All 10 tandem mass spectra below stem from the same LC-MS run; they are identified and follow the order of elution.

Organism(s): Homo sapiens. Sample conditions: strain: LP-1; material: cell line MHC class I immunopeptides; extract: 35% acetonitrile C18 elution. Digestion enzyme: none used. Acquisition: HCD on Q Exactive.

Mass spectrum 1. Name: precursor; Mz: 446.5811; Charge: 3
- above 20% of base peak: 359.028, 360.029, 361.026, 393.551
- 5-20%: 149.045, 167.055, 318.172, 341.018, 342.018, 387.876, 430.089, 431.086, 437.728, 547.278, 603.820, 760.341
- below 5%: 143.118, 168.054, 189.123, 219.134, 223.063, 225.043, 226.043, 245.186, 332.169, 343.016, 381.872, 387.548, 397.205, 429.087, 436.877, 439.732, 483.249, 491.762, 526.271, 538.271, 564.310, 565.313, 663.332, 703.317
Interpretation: RPSQGHSKSQLL (probable, 90%)
Chemical formula: C56H96N20O18
Precursor error: +0.2 ppm
Intensity explained: 9%
Protein match: YLP motif-containing protein 1 (YLPM1, P49750)
Observed mass: 1336.721 Da
Marked peaks: b(10)^2+ at 547.278; b(11)^2+ at 603.820; b(10)-H2O^2+ at 538.271; b(5) at 526.271; b(8)^2+ at 439.732; b(9)^2+ at 483.249; y(2) at 245.186; b(6)^2+ at 332.169; b(6) at 663.332

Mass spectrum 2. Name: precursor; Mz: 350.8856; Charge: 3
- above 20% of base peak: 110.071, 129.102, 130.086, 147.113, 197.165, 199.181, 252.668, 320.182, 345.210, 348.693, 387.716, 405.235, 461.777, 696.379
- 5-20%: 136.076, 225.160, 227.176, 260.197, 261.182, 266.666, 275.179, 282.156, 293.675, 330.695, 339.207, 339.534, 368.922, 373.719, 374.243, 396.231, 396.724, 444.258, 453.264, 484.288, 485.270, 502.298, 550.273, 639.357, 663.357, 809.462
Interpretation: KLLGHQNLK (confident, 99%)
Chemical formula: C47H83N15O12
Precursor error: +0.4 ppm
Intensity explained: 84%
Protein match: Hyaluronan mediated motility receptor (HMMR, O75330)
Observed mass: 1049.635 Da
Marked peaks: y(1)-H2O at 129.102; precursor-NH3^3+ at 345.210; y(6) at 696.379; y(7)^2+ at 405.235; y(8)^2+ at 461.777; y(6)^2+ at 348.693; imm H at 110.071; internal-LL-CO at 199.181; y(1) at 147.113; y(1)-NH3 at 130.086; y(5)^2+ at 320.182; b(7)-NH3^2+ at 387.716; y(4) at 502.298; y(4)-NH3 at 485.270; b(7)^2+ at 396.231; y(7) at 809.462; y(5) at 639.357; y(8)-NH3^2+ at 453.264; internal-LL at 227.176; y(7)-NH3^2+ at 396.724; y(3) at 374.243; y(4)-H2O at 484.288; b(6)-NH3^2+ at 330.695; y(2) at 260.197; b(8)-NH3^2+ at 444.258; b(2)-NH3 at 225.160; b(5)-NH3^2+ at 266.666; b(6)^2+ at 339.207; b(5)^2+ at 275.179

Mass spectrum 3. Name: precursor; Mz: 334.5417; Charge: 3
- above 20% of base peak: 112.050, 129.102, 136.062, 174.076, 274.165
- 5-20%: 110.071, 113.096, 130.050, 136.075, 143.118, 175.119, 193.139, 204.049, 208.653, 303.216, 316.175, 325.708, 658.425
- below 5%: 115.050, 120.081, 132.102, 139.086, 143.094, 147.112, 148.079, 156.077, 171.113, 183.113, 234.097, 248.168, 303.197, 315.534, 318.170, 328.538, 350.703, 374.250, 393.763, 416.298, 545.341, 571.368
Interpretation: NTKLELRK (probable, 90%)
Chemical formula: C43H80N14O13
Precursor error: +0.3 ppm
Intensity explained: 16%
Protein match: RNA-binding protein 26 (RBM26, Q5T8P6)
Observed mass: 1000.603 Da
Marked peaks: y(1)-H2O at 129.102; y(3)^2+ at 208.653; y(2) at 303.216; y(5) at 658.425; precursor-H2O^3+ at 328.538; y(6)^2+ at 393.763; y(4) at 545.341; y(3) at 416.298; y(1) at 147.112

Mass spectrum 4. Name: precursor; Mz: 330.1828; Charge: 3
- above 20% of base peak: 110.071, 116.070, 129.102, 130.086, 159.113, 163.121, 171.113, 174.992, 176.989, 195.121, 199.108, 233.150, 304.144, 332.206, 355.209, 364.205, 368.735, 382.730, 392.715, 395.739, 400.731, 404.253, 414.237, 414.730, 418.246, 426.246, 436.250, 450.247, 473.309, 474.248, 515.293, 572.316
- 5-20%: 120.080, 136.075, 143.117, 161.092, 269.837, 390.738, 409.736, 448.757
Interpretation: M(+15.99)RLGPRTAA (confident, 99%)
Chemical formula: C40H73N15O12S
Precursor error: -1.8 ppm
Intensity explained: 25%
Protein match: Reticulocalbin-2 (RCN2, Q14257)
Observed mass: 987.527 Da
Marked peaks: y(5) at 515.293; b(7)^2+ at 414.730; b(8)^2+ at 450.247; b(6)^2+ at 364.205; internal-PRTA at 426.246; y(6) at 572.316; internal-PRT at 355.209; b(2) at 304.144; b(4) at 474.248; y(2) at 161.092

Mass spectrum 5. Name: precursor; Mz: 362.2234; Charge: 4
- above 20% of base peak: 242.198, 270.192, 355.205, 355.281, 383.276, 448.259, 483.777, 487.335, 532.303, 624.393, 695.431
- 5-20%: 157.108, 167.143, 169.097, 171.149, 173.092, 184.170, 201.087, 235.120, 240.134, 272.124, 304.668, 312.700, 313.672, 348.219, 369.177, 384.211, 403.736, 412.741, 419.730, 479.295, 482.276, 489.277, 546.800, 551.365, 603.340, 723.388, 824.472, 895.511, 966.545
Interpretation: RLLPAAEAHARLK (confident, 99%)
Chemical formula: C64H112N22O16
Precursor error: +1.3 ppm
Intensity explained: 82%
Protein match: Tripartite motif-containing protein 72 (TRIM72, Q6ZMU5)
Observed mass: 1444.864 Da
Marked peaks: b(3) at 383.276; b(2) at 270.192; y(9)^2+ at 483.777; y(8)^2+ at 448.259; a(3) at 355.281; y(10)^3+ at 355.205; y(10)^2+ at 532.303; a(2) at 242.198; y(4) at 487.335; y(6) at 695.431; y(5) at 624.393; y(5)^2+ at 312.700; y(6)^2+ at 348.219; internal-PA at 169.097; y(7) at 824.472; y(7)-H2O^2+ at 403.736; y(8) at 895.511; y(9) at 966.545; internal-AE at 201.087; y(7)^2+ at 412.741; internal-AAE at 272.124; b(5) at 551.365; internal-AE-CO at 173.092; internal-PAA at 240.134; internal-PAAE at 369.177

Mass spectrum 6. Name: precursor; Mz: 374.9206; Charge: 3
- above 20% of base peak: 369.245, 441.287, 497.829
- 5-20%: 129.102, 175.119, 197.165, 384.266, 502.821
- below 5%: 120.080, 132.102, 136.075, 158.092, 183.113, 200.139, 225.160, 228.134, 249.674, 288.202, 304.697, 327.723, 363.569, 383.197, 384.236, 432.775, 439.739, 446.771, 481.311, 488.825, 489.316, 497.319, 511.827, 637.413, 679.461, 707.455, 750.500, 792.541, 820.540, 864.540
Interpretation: KLNIRPLLR (confident, 99%)
Chemical formula: C51H95N17O11
Precursor error: +0.2 ppm
Intensity explained: 80%
Protein match: 116 kDa U5 small nuclear ribonucleoprotein component (EFTUD2, Q15029)
Observed mass: 1121.740 Da
Marked peaks: y(8)^2+ at 497.829; y(7)^2+ at 441.287; precursor-NH3^3+ at 369.245; y(1) at 175.119; y(6)^2+ at 384.266; y(7)-NH3^2+ at 432.775; internal-LN at 228.134; y(5)-NH3 at 637.413; y(8)-NH3^2+ at 489.316; y(1)-NH3 at 158.092; y(7)-NH3 at 864.540; y(6)-NH3 at 750.500; internal-LNIR at 497.319; internal-LN-CO at 200.139; y(2) at 288.202; b(5)-NH3^2+ at 304.697; y(5)^2+ at 327.723; y(4)^2+ at 249.674; internal-NIR at 384.236; b(2)-NH3 at 225.160; y(4)-NH3 at 481.311

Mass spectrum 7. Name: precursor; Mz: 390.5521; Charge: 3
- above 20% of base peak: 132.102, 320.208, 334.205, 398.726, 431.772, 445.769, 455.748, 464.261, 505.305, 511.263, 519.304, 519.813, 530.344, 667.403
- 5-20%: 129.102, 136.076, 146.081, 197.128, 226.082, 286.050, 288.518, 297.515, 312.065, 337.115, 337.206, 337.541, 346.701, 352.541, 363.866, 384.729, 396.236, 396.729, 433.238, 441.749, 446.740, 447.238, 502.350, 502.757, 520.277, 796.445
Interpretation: LRFLHENQL (confident, 99%)
Chemical formula: C53H84N16O14
Precursor error: -0.7 ppm
Intensity explained: 47%
Protein match: Dual specificity protein kinase CLK3 (CLK3, P49761)
Observed mass: 1168.634 Da
Marked peaks: b(7)^2+ at 455.748; b(8)-NH3^2+ at 511.263; y(1) at 132.102; b(6)^2+ at 398.726; b(5)^2+ at 334.205; b(5) at 667.403; b(4) at 530.344; b(7)-NH3^2+ at 447.238; a(4) at 502.350; b(7)-H2O^2+ at 446.740; b(6) at 796.445

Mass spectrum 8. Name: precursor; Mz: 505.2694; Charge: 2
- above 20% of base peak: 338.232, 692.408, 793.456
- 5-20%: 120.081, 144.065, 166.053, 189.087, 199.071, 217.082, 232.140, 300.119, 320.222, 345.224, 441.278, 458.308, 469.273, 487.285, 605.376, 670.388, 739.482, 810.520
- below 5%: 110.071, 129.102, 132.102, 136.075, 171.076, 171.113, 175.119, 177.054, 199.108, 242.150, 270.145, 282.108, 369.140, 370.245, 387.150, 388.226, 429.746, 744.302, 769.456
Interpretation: DTTSFLIGR (confident, 99%)
Chemical formula: C44H72N12O15
Precursor error: +0.2 ppm
Intensity explained: 40%
Protein match: Low-density lipoprotein receptor-related protein 1B (LRP1B, Q9NZR2)
Observed mass: 1008.524 Da
Marked peaks: y(6) at 692.408; y(7) at 793.456; y(5) at 605.376; a(2) at 189.087; y(4) at 458.308; y(3) at 345.224; y(2) at 232.140; b(2) at 217.082; imm F at 120.081; b(3)-H2O at 300.119; b(2)-H2O at 199.071; y(4)-NH3 at 441.278; y(7)-H2O^2+ at 388.226; y(1) at 175.119; b(4)-H2O at 387.150

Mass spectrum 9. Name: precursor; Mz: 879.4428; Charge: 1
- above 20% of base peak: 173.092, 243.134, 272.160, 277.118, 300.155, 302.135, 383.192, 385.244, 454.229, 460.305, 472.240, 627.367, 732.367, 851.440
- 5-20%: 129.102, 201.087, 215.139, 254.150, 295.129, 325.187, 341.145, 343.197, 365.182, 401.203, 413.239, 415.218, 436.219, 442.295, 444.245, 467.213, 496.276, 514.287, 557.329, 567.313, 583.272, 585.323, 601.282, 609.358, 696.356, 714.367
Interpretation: IEGLTAEF (confident, 99%)
Chemical formula: C40H62N8O14
Precursor error: -3.4 ppm
Intensity explained: 42%
Protein match: Acidic leucine-rich nuclear phosphoprotein 32 family member B (ANP32B, Q92688)
Observed mass: 878.436 Da
Marked peaks: b(3) at 300.155; a(4) at 385.244; b(2) at 243.134; internal-TAE at 302.135; y(2)-H2O at 277.118; a(3) at 272.160; b(6) at 585.323; internal-EGLT at 401.203; b(6)-H2O at 567.313; b(5)-H2O at 496.276; y(2) at 295.129; a(2) at 215.139; internal-GLTA at 343.197; b(7)-H2O at 696.356; b(4) at 413.239; b(5) at 514.287; y(4) at 467.213; b(7) at 714.367; a(6) at 557.329; internal-LTAE at 415.218

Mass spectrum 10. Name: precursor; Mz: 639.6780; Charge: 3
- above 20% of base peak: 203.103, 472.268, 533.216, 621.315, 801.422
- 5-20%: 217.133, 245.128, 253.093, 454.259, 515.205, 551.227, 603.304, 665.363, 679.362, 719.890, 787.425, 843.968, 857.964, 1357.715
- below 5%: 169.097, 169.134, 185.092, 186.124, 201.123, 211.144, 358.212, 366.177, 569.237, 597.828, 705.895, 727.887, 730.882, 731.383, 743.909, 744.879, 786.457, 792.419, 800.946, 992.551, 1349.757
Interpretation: DHLFRKFHYLPFLPS (probable, 90%)
Chemical formula: C95H133N23O20
Precursor error: +1.3 ppm
Intensity explained: 51%
Protein match: HLA class II histocompatibility antigen, DR alpha chain (HLA-DRA, P01903)
Observed mass: 1916.012 Da
Marked peaks: y(2) at 203.103; b(12)^2+ at 801.422; b(13)^2+ at 857.964; b(10)^2+ at 679.362; b(2) at 253.093; internal-PF at 245.128; internal-PF-CO at 217.133; b(10) at 1357.715; b(3) at 366.177; y(2)-H2O at 185.092; internal-LPF at 358.212; internal-LP at 211.144; b(12)-H2O^2+ at 792.419; b(11)^2+ at 727.887